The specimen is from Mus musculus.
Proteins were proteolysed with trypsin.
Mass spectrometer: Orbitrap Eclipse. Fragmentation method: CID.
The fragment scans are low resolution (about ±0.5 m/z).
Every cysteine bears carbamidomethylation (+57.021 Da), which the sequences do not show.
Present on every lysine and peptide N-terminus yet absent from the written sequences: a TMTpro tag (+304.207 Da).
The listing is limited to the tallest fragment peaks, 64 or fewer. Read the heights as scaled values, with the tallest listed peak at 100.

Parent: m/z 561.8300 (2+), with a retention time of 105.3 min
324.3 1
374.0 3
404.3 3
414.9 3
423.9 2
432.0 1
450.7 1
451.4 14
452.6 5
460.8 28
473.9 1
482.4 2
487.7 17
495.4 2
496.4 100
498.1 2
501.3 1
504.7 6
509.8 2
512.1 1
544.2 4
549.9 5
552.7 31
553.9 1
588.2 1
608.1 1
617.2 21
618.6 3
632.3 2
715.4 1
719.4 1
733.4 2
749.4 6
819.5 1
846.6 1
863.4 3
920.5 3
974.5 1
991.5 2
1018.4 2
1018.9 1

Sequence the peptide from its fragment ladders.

Neutral precursor mass: 1121.645 Da, from m/z 561.8300 at charge 2+.

Series: b; read from: N-terminus; start: a proton (1.007):
b1 404.3: +403.3 = V with the terminal +304.21
b3 618.6: +214.3 = a gap (could be D + V, or L/I + T, in either order)
b4 749.4: +130.8 = M
b5 863.4: +114.0 = N
b6 920.5: +57.1 = G
b7 991.5: +71.0 = A
Delta (MH+ - H2O - last b): 113.1 = L/I

These steps get as far as V{214.3}MNGAL, leaving the gaps open. I and L are not distinguished.

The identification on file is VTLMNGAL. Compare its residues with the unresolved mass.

The gap of 214.3 is TL, calculated 214.132.
The peptide's calculated mass is 1121.644 Da.

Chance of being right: 0.99
Explained peaks: 374.0 = y(4), 404.3 = b(1), 552.7 = parent-H2O++, 618.6 = b(3), 749.4 = b(4), 863.4 = b(5), 920.5 = b(6), 991.5 = b(7)